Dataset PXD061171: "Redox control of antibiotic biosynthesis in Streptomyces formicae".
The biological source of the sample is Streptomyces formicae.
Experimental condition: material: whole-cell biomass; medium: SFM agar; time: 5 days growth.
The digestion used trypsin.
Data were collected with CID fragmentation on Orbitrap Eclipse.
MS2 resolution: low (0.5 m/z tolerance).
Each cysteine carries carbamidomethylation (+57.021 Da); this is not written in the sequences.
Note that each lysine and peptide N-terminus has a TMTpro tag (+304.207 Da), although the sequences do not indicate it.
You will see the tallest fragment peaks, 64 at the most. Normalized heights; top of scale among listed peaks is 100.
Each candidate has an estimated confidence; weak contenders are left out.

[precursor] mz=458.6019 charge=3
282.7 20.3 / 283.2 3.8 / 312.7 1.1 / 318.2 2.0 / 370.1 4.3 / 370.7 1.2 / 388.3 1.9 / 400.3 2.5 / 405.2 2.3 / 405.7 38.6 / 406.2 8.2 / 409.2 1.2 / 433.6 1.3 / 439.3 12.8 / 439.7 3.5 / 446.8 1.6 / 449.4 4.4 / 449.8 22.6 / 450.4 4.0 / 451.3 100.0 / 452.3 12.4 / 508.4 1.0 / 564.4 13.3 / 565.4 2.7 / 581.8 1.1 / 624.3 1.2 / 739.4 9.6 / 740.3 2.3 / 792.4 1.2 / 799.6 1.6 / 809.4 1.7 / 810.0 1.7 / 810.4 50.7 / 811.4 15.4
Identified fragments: y1 +K (451.3), y2 +L (564.4), y2^2+ (282.7), b4 (739.4), b4^2+ (370.1), b5 +A (810.4), b5^2+ (405.7), y1 isotope (452.3), y2 isotope (565.4), b4 isotope (740.3), b5 isotope (811.4)
Top candidate: GFDDALK (confidence 99%)
Modifications: only the fixed ones
Molecular formula: C50[13C]14H102N10[15N]4O18
Error: -0.6 ppm
Share of listed intensity explained: 76%